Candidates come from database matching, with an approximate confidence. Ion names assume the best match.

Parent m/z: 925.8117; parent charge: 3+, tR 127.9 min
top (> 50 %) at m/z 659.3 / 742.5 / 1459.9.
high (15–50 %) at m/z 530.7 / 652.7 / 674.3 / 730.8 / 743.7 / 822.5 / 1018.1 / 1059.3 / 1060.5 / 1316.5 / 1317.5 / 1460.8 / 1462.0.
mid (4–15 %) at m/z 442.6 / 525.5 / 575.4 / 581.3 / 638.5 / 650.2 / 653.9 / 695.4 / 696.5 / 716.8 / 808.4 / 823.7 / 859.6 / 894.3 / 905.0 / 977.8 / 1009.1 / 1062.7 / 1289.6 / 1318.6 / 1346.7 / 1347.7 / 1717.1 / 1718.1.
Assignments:
742.5 y7
1059.3 y10
530.7 y10^2
1316.5 y13
743.7 y15^2
808.4 y16^2
977.8 y20^2
1062.7 y22^2
442.6 b2
652.7 b4
822.5 b6
1289.6 b11
1346.7 b12
674.3 b12^2
1459.9 b13
730.8 b13^2
1717.1 b16
653.9 b4 iso1
1060.5 y10 iso1
1317.5 y13 iso1
1347.7 b12 iso1
1460.8 b13 iso1
1718.1 b16 iso1
Call: [+229.1629]-IVPLP[+15.9949]GPP[+15.9949]GAEGLP[+15.9949]GSP[+15.9949]GFP[+15.9949]GPQGDR (35%)
Measured neutral mass: 2774.413 Da

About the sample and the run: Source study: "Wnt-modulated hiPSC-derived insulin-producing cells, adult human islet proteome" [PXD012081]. Sample source (organism): Homo sapiens. Sample conditions: run type: fraction series; material: hiPSC-derived pancreatic endocrine cells and adult pancreatic islets (mixed in TMT pool); extract: basic pH reversed-phase peptide fraction. Proteins were digested with trypsin. Acquisition: CID on Orbitrap Fusion. Fragment tolerance: 0.5 m/z.